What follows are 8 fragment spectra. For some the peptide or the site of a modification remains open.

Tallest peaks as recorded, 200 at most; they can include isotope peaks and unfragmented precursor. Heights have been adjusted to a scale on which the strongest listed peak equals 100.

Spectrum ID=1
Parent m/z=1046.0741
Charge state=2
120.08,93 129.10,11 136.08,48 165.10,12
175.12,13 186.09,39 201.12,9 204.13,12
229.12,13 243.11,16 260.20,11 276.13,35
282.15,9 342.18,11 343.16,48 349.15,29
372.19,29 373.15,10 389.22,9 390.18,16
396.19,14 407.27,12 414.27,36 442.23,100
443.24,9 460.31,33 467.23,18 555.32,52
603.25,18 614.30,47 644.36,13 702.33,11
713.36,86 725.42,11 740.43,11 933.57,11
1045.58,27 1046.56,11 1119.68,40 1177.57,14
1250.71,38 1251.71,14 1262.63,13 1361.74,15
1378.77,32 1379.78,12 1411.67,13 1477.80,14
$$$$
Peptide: (pyro)-QIFQNVQMSVNFLVSLLK
ID confidence: uncertain, 45%
Close rivals: (pyro)-QLFQNVQMSVNFLVSLLK - uncertain, 45%
Ions assigned (best match): 120.08 immonium F; 713.36 b(6); 614.30 b(5); 1119.68 y(10); 1250.71 y(11); 460.31 y(4); 1378.77 y(12); 372.19 b(3); 390.18 int. FQN; 1361.74 y(12)-17; 1251.71 y(11) 13C; 1379.78 y(12) 13C; 342.18 int. QNV; 129.10 y(1)-18; 260.20 y(2); 933.57 y(8); 389.22 int. IFQ

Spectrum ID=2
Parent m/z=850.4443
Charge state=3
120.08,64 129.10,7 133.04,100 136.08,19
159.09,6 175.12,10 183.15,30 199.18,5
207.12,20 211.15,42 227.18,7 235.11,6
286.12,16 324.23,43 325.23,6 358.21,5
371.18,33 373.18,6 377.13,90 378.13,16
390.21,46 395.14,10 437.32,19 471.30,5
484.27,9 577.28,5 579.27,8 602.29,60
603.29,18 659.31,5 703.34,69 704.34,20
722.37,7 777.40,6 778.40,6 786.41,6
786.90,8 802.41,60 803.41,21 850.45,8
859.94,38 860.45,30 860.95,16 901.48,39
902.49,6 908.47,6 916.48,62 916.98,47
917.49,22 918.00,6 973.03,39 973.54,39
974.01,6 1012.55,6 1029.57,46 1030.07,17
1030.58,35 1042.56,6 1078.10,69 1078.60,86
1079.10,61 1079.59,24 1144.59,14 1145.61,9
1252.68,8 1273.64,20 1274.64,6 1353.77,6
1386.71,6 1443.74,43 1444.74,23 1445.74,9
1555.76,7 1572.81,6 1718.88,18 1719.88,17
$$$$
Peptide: FSC(cam)PIILFQGLEDKVVTPDQSR
ID confidence: secure, 99%
Ions assigned: 133.04 immonium C(cam); 377.13 b(3)-18; 1078.60 y(19)^2 13C; 703.34 y(6); 1078.10 y(19)^2; 120.08 immonium F; 916.48 y(16)^2; 1079.10 y(19)^2 13C2; 602.29 y(5); 802.41 y(7); 916.98 y(16)^2 13C; 1029.57 y(9); 390.21 y(3); 1443.74 y(13); 324.23 int. PII; 211.15 int. PI; 973.03 y(17)^2; 901.48 y(8); 973.54 y(17)^2 13C; 859.94 y(15)^2; 1030.58 y(9) 13C; 860.45 y(15)^2 13C; 183.15 int. PI-28; 1444.74 y(13) 13C; 917.49 y(16)^2 13C2; 803.41 y(7) 13C; 704.34 y(6) 13C; 1273.64 y(11); 207.12 a(2); 437.32 int. PIIL; 1718.88 y(15); 603.29 y(5) 13C; 1719.88 y(15) 13C; 860.95 y(15)^2 13C2; 378.13 b(3)-18 13C; 1144.59 y(10); 395.14 b(3); 175.12 y(1); 1145.61 b(10)-18; 1445.74 y(13) 13C2; 850.45 prec^3; 786.90 y(14)^2 13C; 227.18 int. II; 722.37 y(13)^2; 1274.64 y(11) 13C; 777.40 y(14)-18^2; 373.18 y(3)-17; 786.41 y(14)^2; 902.49 y(8) 13C; 1012.55 y(9)-17; 1386.71 y(12); 235.11 b(2); 325.23 int. PII 13C; 199.18 int. II-28

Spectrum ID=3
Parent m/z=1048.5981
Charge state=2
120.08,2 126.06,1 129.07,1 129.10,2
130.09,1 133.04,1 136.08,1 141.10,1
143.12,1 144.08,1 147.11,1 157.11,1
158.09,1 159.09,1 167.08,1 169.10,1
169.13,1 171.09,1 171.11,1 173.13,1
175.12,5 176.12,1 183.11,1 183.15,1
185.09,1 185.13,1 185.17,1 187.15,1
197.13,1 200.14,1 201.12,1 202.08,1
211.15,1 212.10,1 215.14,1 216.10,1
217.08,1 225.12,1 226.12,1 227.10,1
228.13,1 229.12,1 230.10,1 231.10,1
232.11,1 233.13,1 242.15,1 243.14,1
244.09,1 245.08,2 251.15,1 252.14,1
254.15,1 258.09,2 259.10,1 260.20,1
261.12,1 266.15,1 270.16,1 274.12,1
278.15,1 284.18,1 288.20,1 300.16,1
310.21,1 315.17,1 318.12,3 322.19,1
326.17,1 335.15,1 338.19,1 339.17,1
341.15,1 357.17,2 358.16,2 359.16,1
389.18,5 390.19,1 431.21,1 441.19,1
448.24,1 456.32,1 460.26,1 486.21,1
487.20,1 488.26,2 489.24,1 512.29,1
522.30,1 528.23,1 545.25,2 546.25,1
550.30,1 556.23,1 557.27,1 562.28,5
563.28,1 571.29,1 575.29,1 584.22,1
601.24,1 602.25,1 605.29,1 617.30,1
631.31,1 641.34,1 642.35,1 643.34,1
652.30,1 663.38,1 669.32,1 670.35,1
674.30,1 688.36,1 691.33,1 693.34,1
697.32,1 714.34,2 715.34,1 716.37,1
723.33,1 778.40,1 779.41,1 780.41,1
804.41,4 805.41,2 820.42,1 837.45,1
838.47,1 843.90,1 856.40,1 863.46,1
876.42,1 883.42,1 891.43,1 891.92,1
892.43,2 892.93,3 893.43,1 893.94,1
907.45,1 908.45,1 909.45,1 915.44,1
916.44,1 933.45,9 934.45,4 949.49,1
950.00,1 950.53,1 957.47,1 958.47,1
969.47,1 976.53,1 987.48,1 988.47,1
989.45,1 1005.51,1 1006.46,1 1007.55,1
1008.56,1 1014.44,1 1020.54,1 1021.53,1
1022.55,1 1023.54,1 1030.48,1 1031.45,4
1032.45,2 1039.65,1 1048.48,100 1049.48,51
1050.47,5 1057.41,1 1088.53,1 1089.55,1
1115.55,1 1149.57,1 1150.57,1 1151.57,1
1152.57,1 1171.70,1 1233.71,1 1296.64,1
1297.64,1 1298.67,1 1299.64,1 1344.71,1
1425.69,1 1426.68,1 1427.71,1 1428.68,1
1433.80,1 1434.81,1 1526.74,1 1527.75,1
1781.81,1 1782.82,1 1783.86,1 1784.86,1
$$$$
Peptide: VEIAHIAELIGLPLDHVEK
ID confidence: probable, 90%
Ions assigned: 129.10 y(1)-18; 663.38 b(6); 837.45 y(7); 550.30 b(5); 147.11 y(1); 1007.55 y(9); 976.53 b(9); 1433.80 y(13); 201.12 a(2); 863.46 b(8); 820.42 y(7)-17; 229.12 b(2); 512.29 y(4); 1233.71 y(11); 1434.81 y(13) 13C; 130.09 y(1)-17; 522.30 a(5); 950.53 y(8)

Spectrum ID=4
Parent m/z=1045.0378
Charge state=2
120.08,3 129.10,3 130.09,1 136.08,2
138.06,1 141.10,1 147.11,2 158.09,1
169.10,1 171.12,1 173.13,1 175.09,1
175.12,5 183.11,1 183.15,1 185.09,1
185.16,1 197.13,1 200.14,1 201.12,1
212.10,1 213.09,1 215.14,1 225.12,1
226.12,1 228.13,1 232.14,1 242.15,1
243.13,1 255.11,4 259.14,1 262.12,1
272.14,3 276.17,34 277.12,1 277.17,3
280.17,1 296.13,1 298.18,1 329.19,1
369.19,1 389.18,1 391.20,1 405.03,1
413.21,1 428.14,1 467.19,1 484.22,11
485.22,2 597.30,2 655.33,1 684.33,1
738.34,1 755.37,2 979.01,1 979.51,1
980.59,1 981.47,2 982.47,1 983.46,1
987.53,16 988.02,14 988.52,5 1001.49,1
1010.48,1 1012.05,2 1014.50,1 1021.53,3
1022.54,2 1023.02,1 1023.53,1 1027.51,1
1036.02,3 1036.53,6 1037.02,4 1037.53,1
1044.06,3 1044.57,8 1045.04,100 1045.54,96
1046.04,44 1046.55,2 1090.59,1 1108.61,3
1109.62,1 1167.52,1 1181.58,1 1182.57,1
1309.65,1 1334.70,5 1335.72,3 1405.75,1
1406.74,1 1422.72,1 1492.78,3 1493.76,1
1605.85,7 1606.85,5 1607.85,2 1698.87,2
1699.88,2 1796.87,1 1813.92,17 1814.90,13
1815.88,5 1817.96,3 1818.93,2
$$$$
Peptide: DRPDLSAPESLQLYLDTR
ID confidence: secure, 99%
Ions assigned: 1045.04 prec^2; 1045.54 prec^2 13C; 1046.04 prec^2 13C2; 276.17 y(2); 1813.92 b(16); 987.53 y(17)^2; 988.02 y(17)^2 13C; 484.22 b(4); 1605.85 y(14); 1036.53 prec-17^2; 988.52 y(17)^2 13C2; 1334.70 y(11); 175.12 y(1); 1606.85 y(14) 13C; 255.11 b(2)-17; 1037.02 prec-17^2 13C; 277.17 y(2) 13C; 1108.61 y(9); 1036.02 prec-18^2; 1492.78 y(13); 272.14 b(2); 755.37 b(7); 1698.87 b(15); 136.08 immonium Y; 485.22 b(4) 13C; 1046.55 prec^2 13C3; 981.47 b(9); 597.30 b(5); 1607.85 y(14) 13C2; 1699.88 b(15) 13C; 979.51 y(17)-17^2 13C; 369.19 b(3); 1037.53 prec-17^2 13C2; 1109.62 y(9) 13C; 213.09 int. PD; 259.14 y(2)-17; 655.33 b(12)^2; 1309.65 b(12); 158.09 y(1)-17; 684.33 b(6); 173.13 int. LS-28; 979.01 y(17)-17^2; 1405.75 y(12); 1422.72 b(13); 242.15 int. LQ; 1090.59 y(9)-18; 738.34 b(7)-17; 1181.58 b(11); 391.20 y(3); 1796.87 b(16)-17; 1182.57 b(11) 13C; 185.09 int. PD-28; 183.11 int. LS-18; 467.19 b(4)-17; 141.10 int. AP-28; 201.12 int. LS; 413.21 int. PDLS; 169.10 int. AP

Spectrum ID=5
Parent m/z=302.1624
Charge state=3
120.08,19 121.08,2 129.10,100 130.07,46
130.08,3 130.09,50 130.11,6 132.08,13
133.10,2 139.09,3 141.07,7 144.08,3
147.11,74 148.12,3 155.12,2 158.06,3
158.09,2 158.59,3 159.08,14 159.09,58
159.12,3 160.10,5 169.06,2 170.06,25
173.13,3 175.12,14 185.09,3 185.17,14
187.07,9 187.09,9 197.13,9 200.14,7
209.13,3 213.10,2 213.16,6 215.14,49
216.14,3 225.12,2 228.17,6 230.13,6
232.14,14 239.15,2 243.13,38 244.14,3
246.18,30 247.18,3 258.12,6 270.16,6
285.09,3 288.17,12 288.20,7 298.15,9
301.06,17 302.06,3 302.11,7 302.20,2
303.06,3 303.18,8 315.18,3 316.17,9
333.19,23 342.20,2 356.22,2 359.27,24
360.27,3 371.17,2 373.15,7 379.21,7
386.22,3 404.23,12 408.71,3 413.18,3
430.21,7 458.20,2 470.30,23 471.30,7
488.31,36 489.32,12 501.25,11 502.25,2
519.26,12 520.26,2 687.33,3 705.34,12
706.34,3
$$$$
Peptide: AKWDAWK
ID confidence: secure, 99%
Ions assigned: 129.10 y(1)-18; 147.11 y(1); 159.09 immonium W; 130.09 y(1)-17; 333.19 y(2); 404.23 y(3); 705.34 y(5); 519.26 y(4); 501.25 b(4); 316.17 y(2)-17; 200.14 b(2); 373.15 int. WDA; 430.21 int. KWD; 160.10 immonium W 13C; 158.59 y(2)-17^2; 148.12 y(1) 13C; 408.71 y(6)-17^2; 386.22 b(3); 687.33 y(5)-18; 706.34 y(5) 13C; 315.18 y(2)-18; 371.17 b(6)-17^2; 520.26 y(4) 13C; 502.25 b(4) 13C

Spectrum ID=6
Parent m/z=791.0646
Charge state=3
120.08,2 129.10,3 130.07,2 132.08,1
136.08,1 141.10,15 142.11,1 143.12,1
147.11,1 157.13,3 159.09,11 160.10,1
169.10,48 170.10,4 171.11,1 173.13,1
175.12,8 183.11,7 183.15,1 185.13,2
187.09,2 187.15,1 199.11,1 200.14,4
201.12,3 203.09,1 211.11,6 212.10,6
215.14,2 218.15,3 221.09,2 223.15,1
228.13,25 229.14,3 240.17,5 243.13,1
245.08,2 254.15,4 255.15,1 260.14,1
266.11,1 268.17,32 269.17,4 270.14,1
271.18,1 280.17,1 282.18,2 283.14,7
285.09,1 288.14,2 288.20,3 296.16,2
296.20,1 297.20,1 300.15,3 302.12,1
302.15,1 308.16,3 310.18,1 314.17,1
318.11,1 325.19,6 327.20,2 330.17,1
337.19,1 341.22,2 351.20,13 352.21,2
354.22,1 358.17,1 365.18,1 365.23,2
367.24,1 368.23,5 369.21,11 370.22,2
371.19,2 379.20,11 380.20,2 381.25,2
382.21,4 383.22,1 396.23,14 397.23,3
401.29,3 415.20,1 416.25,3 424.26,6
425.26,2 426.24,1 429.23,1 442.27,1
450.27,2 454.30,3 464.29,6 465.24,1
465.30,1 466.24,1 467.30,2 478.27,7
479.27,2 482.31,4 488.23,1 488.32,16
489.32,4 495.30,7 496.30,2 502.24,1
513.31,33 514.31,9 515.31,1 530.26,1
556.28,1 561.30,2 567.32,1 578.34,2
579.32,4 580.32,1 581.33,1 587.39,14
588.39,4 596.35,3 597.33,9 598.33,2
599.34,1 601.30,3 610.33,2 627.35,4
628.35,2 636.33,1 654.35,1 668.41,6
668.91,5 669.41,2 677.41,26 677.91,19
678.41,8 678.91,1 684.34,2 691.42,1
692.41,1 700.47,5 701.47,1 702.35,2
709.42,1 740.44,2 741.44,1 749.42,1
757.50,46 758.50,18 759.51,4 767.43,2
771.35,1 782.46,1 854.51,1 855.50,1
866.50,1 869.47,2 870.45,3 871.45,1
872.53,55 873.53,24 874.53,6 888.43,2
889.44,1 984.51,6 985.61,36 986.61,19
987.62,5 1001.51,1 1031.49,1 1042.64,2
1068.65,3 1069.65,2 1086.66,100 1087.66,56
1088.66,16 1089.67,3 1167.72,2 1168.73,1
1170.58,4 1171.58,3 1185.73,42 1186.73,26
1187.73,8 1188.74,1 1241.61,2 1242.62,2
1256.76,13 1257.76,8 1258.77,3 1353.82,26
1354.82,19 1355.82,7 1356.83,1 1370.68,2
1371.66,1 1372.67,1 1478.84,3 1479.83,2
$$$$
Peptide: LADAMVTWIEAWDELNPPTKA
ID confidence: probable, 90%
Ions assigned: 513.31 y(5); 159.09 immonium W; 514.31 y(5) 13C; 495.30 y(5)-18; 984.51 y(9); 627.35 y(6); 200.14 y(2)-18; 1170.58 y(10); 201.12 y(2)-17; 416.25 y(4); 157.13 a(2); 218.15 y(2); 601.30 b(6); 1171.58 y(10) 13C; 300.15 b(3); 869.47 y(8); 185.13 b(2); 740.44 y(7); 702.35 b(7); 496.30 y(5)-18 13C; 1370.68 y(12); 888.43 b(8); 1241.61 y(11); 371.19 b(4); 684.34 b(7)-18; 1242.62 y(11) 13C; 610.33 y(6)-17; 502.24 b(5); 515.31 y(5) 13C2; 426.24 y(8)-18^2; 160.10 immonium W 13C; 889.44 b(8) 13C; 1001.51 b(9); 314.17 y(6)^2; 741.44 y(7) 13C

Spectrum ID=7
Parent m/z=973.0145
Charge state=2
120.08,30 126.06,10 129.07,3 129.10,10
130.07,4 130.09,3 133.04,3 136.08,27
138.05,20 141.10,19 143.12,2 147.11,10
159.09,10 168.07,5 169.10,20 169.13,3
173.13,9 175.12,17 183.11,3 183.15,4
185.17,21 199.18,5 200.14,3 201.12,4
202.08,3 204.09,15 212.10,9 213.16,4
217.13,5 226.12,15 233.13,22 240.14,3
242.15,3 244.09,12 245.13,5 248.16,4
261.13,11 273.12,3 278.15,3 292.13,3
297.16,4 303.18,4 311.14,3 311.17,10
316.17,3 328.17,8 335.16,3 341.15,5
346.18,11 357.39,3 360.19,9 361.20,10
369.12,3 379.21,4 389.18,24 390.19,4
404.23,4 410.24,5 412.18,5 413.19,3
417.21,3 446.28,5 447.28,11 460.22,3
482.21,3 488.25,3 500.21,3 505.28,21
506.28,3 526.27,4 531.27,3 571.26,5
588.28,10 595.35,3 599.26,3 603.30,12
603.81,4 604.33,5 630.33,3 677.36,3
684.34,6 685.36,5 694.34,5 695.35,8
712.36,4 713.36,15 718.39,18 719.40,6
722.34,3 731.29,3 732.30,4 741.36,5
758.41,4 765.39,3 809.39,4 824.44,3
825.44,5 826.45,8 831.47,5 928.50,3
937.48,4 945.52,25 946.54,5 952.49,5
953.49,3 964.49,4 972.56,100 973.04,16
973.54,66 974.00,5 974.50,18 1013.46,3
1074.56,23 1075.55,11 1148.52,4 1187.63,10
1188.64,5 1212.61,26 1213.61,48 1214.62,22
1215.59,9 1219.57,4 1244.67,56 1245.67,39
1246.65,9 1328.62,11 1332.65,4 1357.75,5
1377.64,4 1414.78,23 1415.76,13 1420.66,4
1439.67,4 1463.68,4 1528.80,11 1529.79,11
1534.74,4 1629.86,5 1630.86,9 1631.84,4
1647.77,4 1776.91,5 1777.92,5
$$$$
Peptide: APFTNGLGLENINVTTQR
ID confidence: secure, 99%
Ions assigned: 1244.67 y(11); 1245.67 y(11) 13C; 120.08 immonium F; 945.52 y(8); 1414.78 y(13); 1074.56 y(9); 505.28 y(4); 169.10 b(2); 141.10 a(2); 718.39 y(6); 175.12 y(1); 346.18 int. PFT; 1528.80 y(14); 1529.79 y(14) 13C; 1187.63 y(10); 588.28 b(6); 1630.86 y(15) 13C; 328.17 int. PFT-18; 719.40 y(6) 13C; 684.34 b(7)-17; 1357.75 y(12); 831.47 y(7); 1188.64 y(10) 13C; 741.36 b(8)-17; 571.26 b(6)-17; 1629.86 y(15); 1777.92 y(16) 13C; 1776.91 y(16); 964.49 prec-17^2; 303.18 y(2); 937.48 y(17)^2; 404.23 y(3); 417.21 b(4); 928.50 y(8)-17; 273.12 int. TNG; 488.25 y(4)-17; 630.33 int. PFTNGL; 531.27 b(5); 316.17 b(3)

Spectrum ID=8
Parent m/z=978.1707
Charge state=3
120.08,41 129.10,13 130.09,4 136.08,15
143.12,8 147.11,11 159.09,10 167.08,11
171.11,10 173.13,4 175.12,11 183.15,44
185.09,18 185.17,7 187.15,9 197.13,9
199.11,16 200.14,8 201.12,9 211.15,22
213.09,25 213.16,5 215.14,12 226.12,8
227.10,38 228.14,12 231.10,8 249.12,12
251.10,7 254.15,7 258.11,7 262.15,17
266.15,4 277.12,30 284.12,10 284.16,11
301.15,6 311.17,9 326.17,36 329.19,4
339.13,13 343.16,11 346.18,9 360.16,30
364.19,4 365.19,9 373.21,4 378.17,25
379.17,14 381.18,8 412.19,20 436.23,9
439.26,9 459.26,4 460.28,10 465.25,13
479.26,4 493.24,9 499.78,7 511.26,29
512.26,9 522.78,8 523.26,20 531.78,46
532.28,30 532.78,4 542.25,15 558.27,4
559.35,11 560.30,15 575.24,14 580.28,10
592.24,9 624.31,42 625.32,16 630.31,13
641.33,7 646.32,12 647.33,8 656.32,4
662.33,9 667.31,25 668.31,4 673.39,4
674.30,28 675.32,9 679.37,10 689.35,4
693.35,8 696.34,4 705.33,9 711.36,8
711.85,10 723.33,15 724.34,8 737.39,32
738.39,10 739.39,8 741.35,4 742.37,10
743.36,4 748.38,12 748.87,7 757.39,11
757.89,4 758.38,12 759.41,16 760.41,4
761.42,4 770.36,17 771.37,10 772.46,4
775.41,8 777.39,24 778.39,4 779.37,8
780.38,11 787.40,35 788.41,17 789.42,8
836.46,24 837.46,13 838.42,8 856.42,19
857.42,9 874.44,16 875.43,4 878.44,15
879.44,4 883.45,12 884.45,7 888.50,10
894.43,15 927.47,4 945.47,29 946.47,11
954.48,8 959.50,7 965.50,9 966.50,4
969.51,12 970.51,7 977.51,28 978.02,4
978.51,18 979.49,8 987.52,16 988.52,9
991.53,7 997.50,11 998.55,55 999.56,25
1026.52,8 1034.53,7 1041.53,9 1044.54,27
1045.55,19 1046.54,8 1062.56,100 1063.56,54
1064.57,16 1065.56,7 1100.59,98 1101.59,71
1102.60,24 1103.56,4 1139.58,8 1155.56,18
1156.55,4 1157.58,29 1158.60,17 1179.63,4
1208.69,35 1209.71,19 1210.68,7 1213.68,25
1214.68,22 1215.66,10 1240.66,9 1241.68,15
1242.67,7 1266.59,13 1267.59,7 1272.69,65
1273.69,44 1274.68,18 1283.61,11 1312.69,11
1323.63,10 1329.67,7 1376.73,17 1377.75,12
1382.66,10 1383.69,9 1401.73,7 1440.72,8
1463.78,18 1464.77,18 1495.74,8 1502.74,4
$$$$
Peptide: YPDAQVISLGIGDTTEPIPEVITSAM(ox)AK
ID confidence: secure, 99%
Ions assigned: 1062.56 y(10); 1272.69 y(12); 998.55 y(10)-64; 1063.56 y(10) 13C; 531.78 y(10)^2; 1273.69 y(12) 13C; 624.31 y(6); 326.17 int. PEV; 787.40 b(7); 1208.69 y(12)-64; 737.39 y(7); 532.28 y(10)^2 13C; 511.26 int. PDAQV; 1044.54 b(10); 999.56 y(10)-64 13C; 836.46 y(8); 412.19 int. PDAQ; 523.26 y(5); 1045.55 b(10) 13C; 856.42 b(8)-18; 1209.71 y(12)-64 13C; 788.41 b(7) 13C; 625.32 y(6) 13C; 987.52 b(9); 759.41 a(7); 874.44 b(8); 1064.57 y(10) 13C2; 136.08 immonium Y; 560.30 y(6)-64; 575.24 b(5); 129.10 y(1)-18; 837.46 y(8) 13C; 228.14 int. GIG; 969.51 b(9)-18; 147.11 y(1); 343.16 int. GIGD; 284.12 int. PDA; 738.39 y(7) 13C; 365.19 y(3); 436.23 y(4); 965.50 y(9); 201.12 y(2)-17; 439.26 int. IPEV; 988.52 b(9) 13C; 512.26 int. PDAQV 13C; 857.42 b(8)-18 13C; 522.78 y(10)-18^2; 200.14 y(2)-18; 739.39 y(7) 13C2; 789.42 b(7) 13C2; 1026.52 b(10)-18; 970.51 b(9)-18 13C; 1065.56 y(10) 13C3; 499.78 y(10)-64^2; 1329.67 b(13); 1401.73 y(13); 875.43 b(8) 13C; 130.09 y(1)-17; 532.78 y(10)^2 13C2; 772.46 y(8)-64; 459.26 y(5)-64; 966.50 y(9) 13C; 673.39 y(7)-64; 373.21 int. ITSA; 1179.63 y(23)^2

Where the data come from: The biological source of the sample is Arabidopsis thaliana. Protease used: trypsin. For these measurements the instrument was Q Exactive.